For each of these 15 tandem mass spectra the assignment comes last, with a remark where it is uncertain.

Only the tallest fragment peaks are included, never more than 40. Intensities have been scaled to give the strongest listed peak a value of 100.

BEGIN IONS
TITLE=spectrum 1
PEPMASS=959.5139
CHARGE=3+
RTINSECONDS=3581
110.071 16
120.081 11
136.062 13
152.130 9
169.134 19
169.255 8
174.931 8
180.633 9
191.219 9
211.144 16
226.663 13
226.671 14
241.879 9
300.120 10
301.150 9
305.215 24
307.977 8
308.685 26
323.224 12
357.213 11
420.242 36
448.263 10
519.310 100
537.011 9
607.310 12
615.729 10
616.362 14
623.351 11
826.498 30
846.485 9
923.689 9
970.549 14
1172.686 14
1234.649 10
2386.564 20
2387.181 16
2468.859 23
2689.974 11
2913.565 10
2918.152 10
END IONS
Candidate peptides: {"[+304.2071]-DVPPLSETEATPVPIK[+304.2071]DM[+15.9949]EIA": 0.60}
Annotated peaks: 305.22 is whole tag; 420.24 is b1+; 519.31 is b2+; 616.36 is b3+; 826.50 is b5+; 1172.69 is y8-CH4SO+

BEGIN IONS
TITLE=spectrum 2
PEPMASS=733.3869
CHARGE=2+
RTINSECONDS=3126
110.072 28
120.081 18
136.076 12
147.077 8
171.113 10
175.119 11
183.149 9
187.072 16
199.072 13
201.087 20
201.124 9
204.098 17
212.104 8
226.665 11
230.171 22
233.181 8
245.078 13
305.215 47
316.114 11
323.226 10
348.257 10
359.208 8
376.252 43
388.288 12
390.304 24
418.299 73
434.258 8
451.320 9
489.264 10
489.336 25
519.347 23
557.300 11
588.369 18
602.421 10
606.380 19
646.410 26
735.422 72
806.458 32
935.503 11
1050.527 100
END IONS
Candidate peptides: {"[+304.2071]-ITSEAEDLVAN": 0.99}
Annotated peaks: 171.11 is internal-VA; 187.07 is y2-NH3+; 201.09 is internal-EA; 204.10 is y2+; 245.08 is internal-ED; 305.22 is whole tag; 316.11 is internal-AED; 390.30 is a1+; 418.30 is b1+; 519.35 is b2+; 588.37 is b3-H2O+; 606.38 is b3+; 735.42 is b4+; 806.46 is b5+; 935.50 is b6+; 1050.53 is b7+

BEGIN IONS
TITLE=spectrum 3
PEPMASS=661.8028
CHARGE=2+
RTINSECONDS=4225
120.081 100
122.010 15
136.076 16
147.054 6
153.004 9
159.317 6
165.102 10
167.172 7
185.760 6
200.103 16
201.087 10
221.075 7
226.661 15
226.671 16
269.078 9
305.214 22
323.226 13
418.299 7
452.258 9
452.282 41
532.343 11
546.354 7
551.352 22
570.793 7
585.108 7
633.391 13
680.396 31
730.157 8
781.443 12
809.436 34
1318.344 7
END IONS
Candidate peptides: {"[+304.2071]-FVEEC[+45.9877]FQA": 0.95}
Annotated peaks: 120.08 is imm F; 200.10 is y2-H2O+; 201.09 is y2-NH3+; 305.21 is whole tag; 452.28 is b1+; 551.35 is b2+; 680.40 is b3+; 781.44 is a4+; 809.44 is b4+

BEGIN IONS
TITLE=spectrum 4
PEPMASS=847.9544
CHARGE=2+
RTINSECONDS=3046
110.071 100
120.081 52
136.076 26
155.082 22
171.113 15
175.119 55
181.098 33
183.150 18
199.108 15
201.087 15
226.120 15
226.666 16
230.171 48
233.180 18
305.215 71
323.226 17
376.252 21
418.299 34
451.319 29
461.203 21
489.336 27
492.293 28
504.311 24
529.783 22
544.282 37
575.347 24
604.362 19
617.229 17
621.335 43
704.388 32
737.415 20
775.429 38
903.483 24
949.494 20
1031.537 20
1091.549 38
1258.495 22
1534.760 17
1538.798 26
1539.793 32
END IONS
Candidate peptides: {"[+304.2071]-LADLQNDEVAFR": 0.99}
Annotated peaks: 120.08 is imm F; 175.12 is y1+; 305.22 is whole tag; 418.30 is b1+; 489.34 is b2+; 492.29 is y4+; 604.36 is b3+; 621.34 is y5+; 1091.55 is y9+

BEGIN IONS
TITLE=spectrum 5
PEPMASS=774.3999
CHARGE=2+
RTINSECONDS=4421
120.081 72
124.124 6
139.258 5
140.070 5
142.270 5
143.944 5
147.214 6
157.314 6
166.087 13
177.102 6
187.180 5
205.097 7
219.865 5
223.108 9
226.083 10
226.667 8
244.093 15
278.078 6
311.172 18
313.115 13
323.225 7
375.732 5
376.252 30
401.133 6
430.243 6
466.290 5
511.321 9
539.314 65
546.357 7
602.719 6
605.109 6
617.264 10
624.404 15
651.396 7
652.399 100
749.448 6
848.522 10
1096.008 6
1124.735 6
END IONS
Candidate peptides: {"[+304.2071]-AYLPVNESFGF": 0.99}
Annotated peaks: 120.08 is imm F; 166.09 is y1+; 205.10 is y2-H2O+; 223.11 is y2+; 226.08 is internal-NE-H2O; 244.09 is internal-NE; 311.17 is internal-PVN; 376.25 is b1+; 511.32 is a2+; 539.31 is b2+; 624.40 is a3+; 652.40 is b3+; 749.45 is b4+; 848.52 is b5+

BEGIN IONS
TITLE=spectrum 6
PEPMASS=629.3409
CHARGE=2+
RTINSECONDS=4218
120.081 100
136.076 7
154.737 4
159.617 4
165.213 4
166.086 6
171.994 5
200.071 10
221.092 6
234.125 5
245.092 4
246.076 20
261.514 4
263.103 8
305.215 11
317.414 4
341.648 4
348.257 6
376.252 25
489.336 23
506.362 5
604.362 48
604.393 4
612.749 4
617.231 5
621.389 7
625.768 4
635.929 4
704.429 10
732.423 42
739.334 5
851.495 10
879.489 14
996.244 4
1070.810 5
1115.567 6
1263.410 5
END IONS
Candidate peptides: {"[+304.2071]-ALDQFVNF": 0.99}
Annotated peaks: 120.08 is imm F; 166.09 is y1+; 263.10 is y2-NH3+; 305.22 is whole tag; 348.26 is a1+; 376.25 is b1+; 489.34 is b2+; 604.36 is b3+; 704.43 is a4+; 732.42 is b4+; 851.50 is a5+; 879.49 is b5+

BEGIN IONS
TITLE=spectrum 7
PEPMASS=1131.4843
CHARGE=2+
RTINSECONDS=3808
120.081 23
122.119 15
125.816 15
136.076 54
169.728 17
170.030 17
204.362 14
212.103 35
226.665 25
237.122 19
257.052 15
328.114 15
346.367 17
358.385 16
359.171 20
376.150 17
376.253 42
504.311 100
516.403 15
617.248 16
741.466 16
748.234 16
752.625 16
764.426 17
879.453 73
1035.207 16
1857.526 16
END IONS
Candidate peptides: {"[+304.2071]-AQPYDPNFYDETYDYG": 0.75}
Annotated peaks: 120.08 is imm F; 136.08 is imm Y; 212.10 is internal-PN; 359.17 is internal-PNF; 376.15 is internal-PYD; 376.25 is b1+; 504.31 is b2+; 764.43 is b4+; 879.45 is b5+

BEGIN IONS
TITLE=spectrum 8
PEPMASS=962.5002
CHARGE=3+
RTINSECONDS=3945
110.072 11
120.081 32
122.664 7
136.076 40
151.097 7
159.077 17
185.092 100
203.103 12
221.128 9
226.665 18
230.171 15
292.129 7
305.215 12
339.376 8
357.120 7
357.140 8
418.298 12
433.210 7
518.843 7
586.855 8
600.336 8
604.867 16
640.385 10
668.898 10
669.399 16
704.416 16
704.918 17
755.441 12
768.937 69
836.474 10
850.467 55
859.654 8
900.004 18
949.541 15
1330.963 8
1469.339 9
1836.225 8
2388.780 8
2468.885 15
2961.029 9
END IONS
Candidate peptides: {"[+304.2071]-IK[+304.2071]WGDAGAEYVVESTGVFTTM[+15.9949]": 0.99}
Annotated peaks: 120.08 is imm F; 136.08 is imm Y; 159.08 is internal-TG; 203.10 is y2-CH4SO+; 305.22 is whole tag; 418.30 is b1+; 518.84 is b3++; 604.87 is b5++; 640.39 is b6++; 668.90 is b7++; 669.40 is b7++ 13C; 704.42 is b8++; 704.92 is b8++ 13C; 768.94 is b9++; 850.47 is b10++; 900.00 is b11++; 949.54 is b12++

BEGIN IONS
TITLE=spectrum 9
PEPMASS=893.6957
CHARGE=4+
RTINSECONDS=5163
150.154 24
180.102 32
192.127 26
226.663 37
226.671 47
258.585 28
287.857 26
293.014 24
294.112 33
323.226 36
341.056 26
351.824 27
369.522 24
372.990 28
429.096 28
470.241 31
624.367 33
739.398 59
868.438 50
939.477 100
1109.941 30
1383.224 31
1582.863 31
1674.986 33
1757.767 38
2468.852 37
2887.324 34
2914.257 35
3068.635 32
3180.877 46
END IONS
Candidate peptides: {"[+304.2071]-TAFDEAIAELDTLNEESYK[+304.2071]DSTLIM[+15.9949]Q": 0.60}
Annotated peaks: 294.11 is y2+; 624.37 is b3+; 739.40 is b4+; 868.44 is b5+; 939.48 is b6+

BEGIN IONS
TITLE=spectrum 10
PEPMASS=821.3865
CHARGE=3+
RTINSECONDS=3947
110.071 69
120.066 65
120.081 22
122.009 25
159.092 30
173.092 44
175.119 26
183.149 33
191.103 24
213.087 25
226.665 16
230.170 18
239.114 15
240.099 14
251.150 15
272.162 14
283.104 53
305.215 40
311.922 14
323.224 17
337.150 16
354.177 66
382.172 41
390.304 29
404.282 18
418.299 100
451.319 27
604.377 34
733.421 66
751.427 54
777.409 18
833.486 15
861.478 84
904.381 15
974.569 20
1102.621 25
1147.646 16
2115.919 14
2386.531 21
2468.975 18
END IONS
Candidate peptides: {"[+304.2071]-IWEQIQPDLHTNDEC[+45.9877]VAT": 0.90}
Annotated peaks: 110.07 is imm H; 120.07 is y1+; 159.09 is imm W; 173.09 is y2-H2O+; 191.10 is y2+; 213.09 is internal-PD; 239.11 is internal-HT; 251.15 is internal-LH; 272.16 is y3-H2O+; 305.22 is whole tag; 390.30 is a1+; 418.30 is b1+; 604.38 is b2+; 733.42 is b3+; 833.49 is a4+; 861.48 is b4+; 974.57 is b5+; 1102.62 is b6+

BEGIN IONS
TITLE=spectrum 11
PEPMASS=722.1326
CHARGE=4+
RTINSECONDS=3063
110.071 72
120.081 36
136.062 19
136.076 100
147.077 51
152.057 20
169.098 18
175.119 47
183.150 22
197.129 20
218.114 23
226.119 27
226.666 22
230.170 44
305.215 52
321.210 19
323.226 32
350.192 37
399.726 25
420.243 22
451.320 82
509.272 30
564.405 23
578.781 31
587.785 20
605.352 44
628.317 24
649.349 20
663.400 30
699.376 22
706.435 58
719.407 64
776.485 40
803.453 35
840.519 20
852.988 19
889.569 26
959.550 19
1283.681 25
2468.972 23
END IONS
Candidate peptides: {"[+304.2071]-DSGDGVTHTVPIYEGYALPHAILR": 0.55}
Annotated peaks: 110.07 is imm H; 136.08 is imm Y; 175.12 is y1+; 305.22 is whole tag; 420.24 is b1+; 578.78 is b9-H2O++; 587.79 is b9++; 628.32 is b10-H2O++; 706.44 is y6+

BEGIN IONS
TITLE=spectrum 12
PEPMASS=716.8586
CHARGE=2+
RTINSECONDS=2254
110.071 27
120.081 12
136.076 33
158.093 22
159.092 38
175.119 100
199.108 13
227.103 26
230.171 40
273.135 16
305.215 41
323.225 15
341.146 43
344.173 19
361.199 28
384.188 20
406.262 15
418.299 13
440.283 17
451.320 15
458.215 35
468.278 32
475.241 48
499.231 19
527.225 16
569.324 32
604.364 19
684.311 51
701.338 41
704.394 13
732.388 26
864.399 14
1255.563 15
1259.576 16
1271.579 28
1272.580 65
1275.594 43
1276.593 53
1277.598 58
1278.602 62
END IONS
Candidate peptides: {"[+304.2071]-YTYPENWR": 0.99}
Annotated peaks: 136.08 is imm Y; 158.09 is y1-NH3+; 159.09 is imm W; 175.12 is y1+; 199.11 is internal-PE-CO; 227.10 is internal-PE; 305.22 is whole tag; 341.15 is internal-PEN; 344.17 is y2-NH3+; 361.20 is y2+; 440.28 is a1+; 458.22 is y3-NH3+; 468.28 is b1+; 475.24 is y3+; 527.23 is internal-PENW; 569.32 is b2+; 684.31 is y5-NH3+; 701.34 is y5+; 704.39 is a3+; 732.39 is b3+; 864.40 is y6+

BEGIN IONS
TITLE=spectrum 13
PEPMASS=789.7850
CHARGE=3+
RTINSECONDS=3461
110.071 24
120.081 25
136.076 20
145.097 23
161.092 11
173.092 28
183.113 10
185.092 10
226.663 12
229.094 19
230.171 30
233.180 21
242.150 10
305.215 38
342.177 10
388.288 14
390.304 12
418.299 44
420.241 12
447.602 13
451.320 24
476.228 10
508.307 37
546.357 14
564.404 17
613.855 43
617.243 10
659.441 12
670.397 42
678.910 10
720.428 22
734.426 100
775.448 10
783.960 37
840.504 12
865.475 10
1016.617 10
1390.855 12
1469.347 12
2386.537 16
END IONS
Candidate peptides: {"[+304.2071]-DK[+304.2071]YPNLQVIGGNVVTAA": 0.99}
Annotated peaks: 136.08 is imm Y; 161.09 is y2+; 229.09 is internal-GGN; 305.22 is whole tag; 342.18 is internal-IGGN; 420.24 is b1+; 508.31 is b3++; 613.86 is b5++; 670.40 is b6++; 734.43 is b7++; 775.45 is b8-NH3++; 783.96 is b8++; 840.50 is b9++

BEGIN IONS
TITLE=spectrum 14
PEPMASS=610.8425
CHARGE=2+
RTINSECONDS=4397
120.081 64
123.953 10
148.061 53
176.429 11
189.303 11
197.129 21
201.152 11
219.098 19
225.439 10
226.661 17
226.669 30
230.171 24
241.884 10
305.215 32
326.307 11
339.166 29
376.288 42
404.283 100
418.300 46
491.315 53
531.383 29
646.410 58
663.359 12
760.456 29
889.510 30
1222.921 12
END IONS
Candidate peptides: {"[+304.2071]-LIDWGLAE": 0.99}
Annotated peaks: 148.06 is y1+; 219.10 is y2+; 305.22 is whole tag; 418.30 is b1+; 531.38 is b2+; 646.41 is b3+; 889.51 is b5+

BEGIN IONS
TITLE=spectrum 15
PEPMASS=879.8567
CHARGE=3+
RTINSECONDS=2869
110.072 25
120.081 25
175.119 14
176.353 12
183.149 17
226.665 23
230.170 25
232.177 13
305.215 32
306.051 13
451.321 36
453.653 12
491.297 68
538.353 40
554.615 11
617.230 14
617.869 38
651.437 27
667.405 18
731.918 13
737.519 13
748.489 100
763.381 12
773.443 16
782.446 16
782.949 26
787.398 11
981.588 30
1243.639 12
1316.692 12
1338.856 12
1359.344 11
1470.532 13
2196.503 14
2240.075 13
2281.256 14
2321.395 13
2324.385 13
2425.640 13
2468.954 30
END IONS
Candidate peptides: {"[+304.2071]-K[+304.2071]EN[+0.9840]GPVVETVQVPLSK[+304.2071]": 0.98}
Annotated peaks: 305.22 is whole tag; 451.32 is y1+; 491.30 is b3++; 538.35 is y2+; 617.87 is b6++; 651.44 is y3+; 667.41 is b7++; 731.92 is b8++; 737.52 is b1+; 748.49 is y4+; 773.44 is b9-H2O++; 782.45 is b9++; 782.95 is b9++ 13C; 981.59 is b3+

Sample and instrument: The material is from Homo sapiens. Experimental condition: strain: LNCaP; material: nuclear lysate. The peptides result from digestion with trypsin. How were the spectra acquired? On Orbitrap Exploris 480, using HCD.